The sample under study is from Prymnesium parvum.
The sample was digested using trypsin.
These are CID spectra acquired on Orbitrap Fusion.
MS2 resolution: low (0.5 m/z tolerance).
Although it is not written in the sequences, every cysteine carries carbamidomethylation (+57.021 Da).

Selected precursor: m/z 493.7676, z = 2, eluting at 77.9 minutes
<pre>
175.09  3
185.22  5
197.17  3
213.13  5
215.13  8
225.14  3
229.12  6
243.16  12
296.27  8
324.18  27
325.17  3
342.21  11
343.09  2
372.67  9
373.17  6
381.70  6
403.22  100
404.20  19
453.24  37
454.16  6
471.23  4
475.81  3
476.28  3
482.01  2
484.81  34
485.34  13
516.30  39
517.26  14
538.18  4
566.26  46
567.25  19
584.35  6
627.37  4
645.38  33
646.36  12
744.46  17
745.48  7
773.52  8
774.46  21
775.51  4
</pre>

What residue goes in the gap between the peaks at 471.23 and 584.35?
The two peaks differ by 113.12; this matches leucine or isoleucine (L/I), residue mass 113.08.

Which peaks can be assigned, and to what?
175.09 = y1, 215.13 = a2, 225.14 = b2-H2O, 243.16 = b2, 324.18 = b3-H2O, 342.21 = b3, 372.67 = y6 2+, 403.22 = y3, 404.20 = y3 M+1, 453.24 = b4-H2O, 454.16 = b4-H2O M+1, 471.23 = b4, 484.81 = parent-H2O 2+, 516.30 = y4, 517.26 = y4 M+1, 566.26 = b5-H2O, 567.25 = b5-H2O M+1, 584.35 = b5, 627.37 = y5-H2O, 645.38 = y5, 646.36 = y5 M+1, 744.46 = y6, 745.48 = y6 M+1

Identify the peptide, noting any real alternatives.
ELVELPMR (firm)